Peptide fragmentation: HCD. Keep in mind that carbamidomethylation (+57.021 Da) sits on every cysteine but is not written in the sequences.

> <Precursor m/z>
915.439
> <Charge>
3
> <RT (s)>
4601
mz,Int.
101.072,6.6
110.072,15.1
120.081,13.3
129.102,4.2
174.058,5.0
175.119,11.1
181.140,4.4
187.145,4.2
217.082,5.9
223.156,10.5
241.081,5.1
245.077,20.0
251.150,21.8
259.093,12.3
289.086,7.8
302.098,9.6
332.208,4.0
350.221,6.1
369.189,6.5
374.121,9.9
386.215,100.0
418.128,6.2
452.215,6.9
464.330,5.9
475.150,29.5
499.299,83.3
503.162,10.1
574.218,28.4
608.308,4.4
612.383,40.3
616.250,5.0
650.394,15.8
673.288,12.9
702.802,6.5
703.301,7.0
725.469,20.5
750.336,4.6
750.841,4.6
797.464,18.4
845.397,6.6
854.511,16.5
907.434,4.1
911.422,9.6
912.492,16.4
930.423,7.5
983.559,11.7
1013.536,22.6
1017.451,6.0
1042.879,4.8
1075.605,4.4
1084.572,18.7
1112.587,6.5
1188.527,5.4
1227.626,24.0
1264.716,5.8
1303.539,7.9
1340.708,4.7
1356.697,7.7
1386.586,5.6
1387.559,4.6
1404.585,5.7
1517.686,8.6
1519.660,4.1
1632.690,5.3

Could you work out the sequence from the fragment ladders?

The neutral mass is 2743.295 Da for the 3+ precursor at m/z 915.439.

y series (read from the C-terminus; start 19.018, water plus a proton):
y1 175.119: +156.101 = R
y3 386.215: +211.096 = perhaps N + P (order unknown)
y4 499.299: +113.084 = L/I
y5 612.383: +113.084 = L/I
y6 725.469: +113.086 = L/I
y7 854.511: +129.042 = E
y8 983.559: +129.048 = E
y9 1112.587: +129.028 = E
y10 1227.626: +115.039 = D
y11 1340.708: +113.082 = L/I
From the final y ion to the whole peptide (MH+): 1403.59 = a stretch that the mass alone does not identify

Reading the b ions from the N-terminus, with a proton (1.007) as the start:
b1 174.058: +173.051 = M with the terminal +42.01
b2 289.086: +115.028 = D
b3 418.128: +129.042 = E
b4 475.150: +57.022 = G
b5 574.218: +99.068 = V
b6 673.288: +99.070 = V
b8 930.423: +257.135 = perhaps A + W, or E + K, or R + T (order unknown)
b9 1017.451: +87.028 = S
b11 1188.527: +171.076 = perhaps G + N (order unknown)
b12 1303.539: +115.012 = D
b13 1404.585: +101.046 = T
b14 1517.686: +113.101 = L/I

So far the sequence reads (+42.01)-MDEGVV[257.135]S[171.076]DTLDEEELLL[211.096]R, with masses in place of the unread parts. I and L are not distinguished.

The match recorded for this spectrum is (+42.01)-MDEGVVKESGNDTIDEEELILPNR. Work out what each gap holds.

257.135: KE, 257.138 by calculation
171.076: GN, 171.064 by calculation
211.096: PN, 211.096 by calculation
Its calculated mass is 2743.286 Da, and the precursor gives 2743.295.

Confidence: very high
Peak annotations:
386.215 y3
499.299 y4
612.383 y5
475.150 b4
574.218 b5
1227.626 y10
725.469 y6
245.077 internal DE
854.511 y7
673.288 b6
259.093 internal EE
983.559 y8
175.119 y1
503.162 internal DEEE
374.121 internal DEE
302.098 internal DEG
1517.686 b14
1303.539 b12
289.086 b2
930.423 b8
703.301 b13^2+ isotope
702.802 b13^2+
1112.587 y9
369.189 y3-NH3
418.128 b3
1017.451 b9
217.082 internal ES
1404.585 b13
1386.586 b13-H2O
1188.527 b11
241.081 internal EE-H2O
174.058 b1
1340.708 y11
750.841 b14-H2O^2+ isotope
750.336 b14-H2O^2+
1387.559 b13-NH3